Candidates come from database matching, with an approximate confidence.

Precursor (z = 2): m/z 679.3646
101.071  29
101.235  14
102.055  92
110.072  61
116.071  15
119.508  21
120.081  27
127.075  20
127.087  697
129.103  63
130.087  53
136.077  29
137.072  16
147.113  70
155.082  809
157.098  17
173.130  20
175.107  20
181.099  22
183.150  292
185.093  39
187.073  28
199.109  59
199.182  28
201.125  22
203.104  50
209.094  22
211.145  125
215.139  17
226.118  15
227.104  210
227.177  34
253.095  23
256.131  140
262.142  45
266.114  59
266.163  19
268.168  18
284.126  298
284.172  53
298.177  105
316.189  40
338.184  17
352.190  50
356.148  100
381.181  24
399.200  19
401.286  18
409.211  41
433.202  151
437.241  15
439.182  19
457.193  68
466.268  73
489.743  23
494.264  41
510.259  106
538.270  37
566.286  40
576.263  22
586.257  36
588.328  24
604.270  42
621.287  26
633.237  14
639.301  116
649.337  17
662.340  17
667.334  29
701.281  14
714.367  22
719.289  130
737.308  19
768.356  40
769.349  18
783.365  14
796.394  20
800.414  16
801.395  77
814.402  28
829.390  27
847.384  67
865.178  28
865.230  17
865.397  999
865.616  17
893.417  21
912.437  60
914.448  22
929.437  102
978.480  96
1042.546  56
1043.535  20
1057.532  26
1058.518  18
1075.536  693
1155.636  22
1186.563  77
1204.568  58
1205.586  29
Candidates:
- TTLIQSAMIDHK (90%)
Mods: none
Molecular formula: C58H100N16O19S
Matched intensity: 13%
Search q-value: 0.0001
Protein: Uncharacterized mitochondrial carrier YFR045W (YFR045W, P43617)
Protein's organism: Saccharomyces cerevisiae
Order taken from the database: A7-I9
Marked peaks:
147.113: y1 +K
284.172: y2 +H
399.200: y3 +D
714.367: y6 +AMI
801.395: y7 +S
929.437: y8 +Q
1042.546: y9 +I
1155.636: y10 +L
203.104: b2 +TT
316.189: b3 +L
129.103: y1-H2O
130.087: y1-NH3
266.163: y2-H2O
381.181: y3-H2O
494.264: y4-H2O
912.437: y8-NH3
185.093: b2-H2O
298.177: b3-H2O
1057.532: b10-NH3
175.107: a2
101.071: imm(Q)
110.072: imm(H)
Probably co-isolated: GPEPLPEETFDK/2 at m/z 679.83, with b2 155.082, y2 262.142, b3 284.126, y3 409.211, y4 510.259, y5 639.301, y7 865.397, y8 978.480, y9 1075.536

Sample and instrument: This sample is of Saccharomyces cerevisiae origin. Sample conditions: material: mitochondria; genotype: wild type; method: Orbitrap Exploris 480, DDA positive mode. Digested with trypsin. The peptide ions were fragmented by HCD.